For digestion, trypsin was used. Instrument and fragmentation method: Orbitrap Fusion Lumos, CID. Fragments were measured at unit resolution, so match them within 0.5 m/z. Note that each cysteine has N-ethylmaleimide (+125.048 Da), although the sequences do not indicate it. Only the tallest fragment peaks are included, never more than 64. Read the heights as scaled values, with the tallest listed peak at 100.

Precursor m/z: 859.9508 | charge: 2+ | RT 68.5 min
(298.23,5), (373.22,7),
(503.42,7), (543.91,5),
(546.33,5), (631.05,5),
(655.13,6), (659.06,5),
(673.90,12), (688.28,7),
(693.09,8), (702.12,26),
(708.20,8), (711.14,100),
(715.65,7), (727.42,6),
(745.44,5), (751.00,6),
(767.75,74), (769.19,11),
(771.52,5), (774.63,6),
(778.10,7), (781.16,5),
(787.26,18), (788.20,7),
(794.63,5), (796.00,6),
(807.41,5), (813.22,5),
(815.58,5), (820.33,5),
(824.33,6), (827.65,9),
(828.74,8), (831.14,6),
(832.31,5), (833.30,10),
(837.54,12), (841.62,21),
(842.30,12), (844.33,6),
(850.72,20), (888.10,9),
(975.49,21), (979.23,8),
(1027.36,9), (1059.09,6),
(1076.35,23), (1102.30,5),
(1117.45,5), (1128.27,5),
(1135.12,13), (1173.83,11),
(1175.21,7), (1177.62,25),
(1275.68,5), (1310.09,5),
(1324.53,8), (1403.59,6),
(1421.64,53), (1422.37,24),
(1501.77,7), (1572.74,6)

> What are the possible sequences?
SPLPFTTSTLQQEAAK
P(correct): 0.99
Next best: none close

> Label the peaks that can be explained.
ion	m/z
b3	298.23
y5	546.33
y13²⁺	711.14
y14²⁺	767.75
y7-H2O	769.19
y7	787.26
y7 iso1	788.20
b8-H2O	813.22
b8	831.14
precursor-H2O²⁺	850.72
y8	888.10
y9	975.49
b10-H2O	1027.36
y10	1076.35
y11	1177.62
y12	1324.53
y13-H2O	1403.59
y13	1421.64
b14	1501.77
b15	1572.74

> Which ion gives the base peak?
The ion y13²⁺ gives the peak at m/z 711.14; it corresponds to the last 13 residues (PFTTSTLQQEAAK), charge 2+.

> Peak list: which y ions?
y5, y7, y8, y9, y10, y11, y12, y13 and y14.

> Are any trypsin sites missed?
Missed cleavages: none.